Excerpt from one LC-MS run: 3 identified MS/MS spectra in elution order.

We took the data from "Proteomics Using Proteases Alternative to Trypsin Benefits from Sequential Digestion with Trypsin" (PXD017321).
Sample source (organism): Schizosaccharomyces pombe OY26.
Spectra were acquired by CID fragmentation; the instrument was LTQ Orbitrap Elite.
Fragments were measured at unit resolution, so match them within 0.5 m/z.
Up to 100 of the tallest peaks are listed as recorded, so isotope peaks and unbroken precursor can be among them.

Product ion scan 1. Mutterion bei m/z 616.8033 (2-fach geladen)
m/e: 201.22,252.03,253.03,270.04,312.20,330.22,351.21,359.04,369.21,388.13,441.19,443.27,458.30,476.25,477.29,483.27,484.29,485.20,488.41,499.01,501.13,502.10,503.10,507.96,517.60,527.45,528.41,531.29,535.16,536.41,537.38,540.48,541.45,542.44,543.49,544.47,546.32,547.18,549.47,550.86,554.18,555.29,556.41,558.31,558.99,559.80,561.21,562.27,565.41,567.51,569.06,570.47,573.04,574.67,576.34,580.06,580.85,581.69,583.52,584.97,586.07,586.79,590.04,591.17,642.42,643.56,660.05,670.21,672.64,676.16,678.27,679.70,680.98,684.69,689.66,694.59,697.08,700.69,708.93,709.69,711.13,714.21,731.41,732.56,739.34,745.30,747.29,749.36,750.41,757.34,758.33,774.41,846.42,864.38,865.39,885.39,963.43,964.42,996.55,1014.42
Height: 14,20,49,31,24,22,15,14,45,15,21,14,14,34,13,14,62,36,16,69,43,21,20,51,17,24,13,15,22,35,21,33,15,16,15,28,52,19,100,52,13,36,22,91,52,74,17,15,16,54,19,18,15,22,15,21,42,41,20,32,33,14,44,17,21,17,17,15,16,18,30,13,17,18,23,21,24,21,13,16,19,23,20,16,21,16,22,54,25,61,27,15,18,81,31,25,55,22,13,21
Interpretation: [Delta:H(2)C(2)]-DKVDASDKETV
Confidence: probable
Runners-up: none close
Assignments:
| m/z | ion |
|---|---|
| 270.04 | b2 |
| 351.21 | b3-H2O |
| 369.21 | b3 |
| 458.30 | y4-H2O |
| 476.25 | y4 |
| 477.29 | y4 13C |
| 484.29 | b4 |
| 546.32 | y10 2+ |
| 555.29 | b5 |
| 558.31 | b10 2+ |
| 678.27 | y6 |
| 739.34 | b7-H2O |
| 749.36 | y7 |
| 750.41 | y7 13C |
| 757.34 | b7 |
| 758.33 | b7 13C |
| 846.42 | y8-H2O |
| 864.38 | y8 |
| 865.39 | y8 13C |
| 885.39 | b8 |
| 963.43 | y9 |
| 964.42 | y9 13C |
| 1014.42 | b9 |

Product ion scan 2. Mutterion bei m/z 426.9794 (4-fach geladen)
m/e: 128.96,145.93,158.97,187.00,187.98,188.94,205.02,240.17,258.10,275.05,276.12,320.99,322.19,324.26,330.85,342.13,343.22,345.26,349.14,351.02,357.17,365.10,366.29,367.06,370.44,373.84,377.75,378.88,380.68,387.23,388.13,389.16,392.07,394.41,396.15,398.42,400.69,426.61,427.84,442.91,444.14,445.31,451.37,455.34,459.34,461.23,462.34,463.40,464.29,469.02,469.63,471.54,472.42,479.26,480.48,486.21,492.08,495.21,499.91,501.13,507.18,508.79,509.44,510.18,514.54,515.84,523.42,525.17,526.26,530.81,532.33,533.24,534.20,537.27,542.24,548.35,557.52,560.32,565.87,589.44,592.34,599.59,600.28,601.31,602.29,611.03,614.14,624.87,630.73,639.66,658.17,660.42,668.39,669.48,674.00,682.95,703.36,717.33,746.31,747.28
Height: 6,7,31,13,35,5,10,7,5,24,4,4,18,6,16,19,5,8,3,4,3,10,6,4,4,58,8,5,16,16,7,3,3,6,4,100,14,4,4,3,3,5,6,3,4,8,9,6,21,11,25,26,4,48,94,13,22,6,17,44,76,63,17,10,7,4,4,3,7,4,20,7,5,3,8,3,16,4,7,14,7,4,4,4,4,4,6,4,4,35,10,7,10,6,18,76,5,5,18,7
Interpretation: DALKFRLN[Deamidated]GPIHHW
Confidence: confident
Runners-up: none close
Assignments:
| m/z | ion |
|---|---|
| 158.97 | Imm-W |
| 187.00 | b2 |
| 205.02 | y1 |
| 342.13 | y2 |
| 345.26 | y5 2+ |
| 373.84 | y6 2+ |
| 377.75 | y9 3+ |
| 461.23 | y3-H2O |
| 479.26 | y3 |
| 480.48 | b8 2+ |
| 499.91 | b9-H2O 2+ |
| 501.13 | b13 3+ |
| 507.18 | y12 3+ |
| 508.79 | b9 2+ |
| 557.52 | b10 2+ |
| 592.34 | y4 |
| 639.66 | y10 2+ |
| 746.31 | y6 |
| 747.28 | y6 13C |

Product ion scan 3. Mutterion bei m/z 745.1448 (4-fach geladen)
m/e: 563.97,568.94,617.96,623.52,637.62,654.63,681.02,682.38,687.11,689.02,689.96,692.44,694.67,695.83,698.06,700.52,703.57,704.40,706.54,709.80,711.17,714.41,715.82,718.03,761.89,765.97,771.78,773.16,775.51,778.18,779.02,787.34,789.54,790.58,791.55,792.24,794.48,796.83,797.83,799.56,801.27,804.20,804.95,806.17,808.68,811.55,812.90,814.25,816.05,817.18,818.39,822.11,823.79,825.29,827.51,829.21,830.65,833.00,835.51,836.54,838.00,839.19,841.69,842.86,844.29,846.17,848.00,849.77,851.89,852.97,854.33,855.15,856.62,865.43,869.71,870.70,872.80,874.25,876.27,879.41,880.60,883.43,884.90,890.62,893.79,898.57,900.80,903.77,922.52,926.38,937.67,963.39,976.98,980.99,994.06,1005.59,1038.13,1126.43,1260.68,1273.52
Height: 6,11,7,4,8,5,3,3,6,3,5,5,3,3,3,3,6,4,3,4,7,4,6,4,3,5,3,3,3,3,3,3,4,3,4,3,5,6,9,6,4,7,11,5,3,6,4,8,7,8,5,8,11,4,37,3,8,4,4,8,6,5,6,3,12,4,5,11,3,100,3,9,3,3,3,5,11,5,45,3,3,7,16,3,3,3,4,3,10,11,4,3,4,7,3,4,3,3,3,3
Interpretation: DPISRFC[Carbamidomethyl]SYFPDINAAITKRNHKLL isolated at M+1
Confidence: probable
Runners-up: none close
Assignments:
| m/z | ion |
|---|---|
| 568.94 | y15 3+ |
| 852.97 | y15 2+ |
| 876.27 | b7 |
| 884.90 | y22 3+ |
| 922.52 | y23 3+ |
| 926.38 | y16 2+ |
| 963.39 | b8 |
| 1126.43 | b9 |
| 1273.52 | b10 |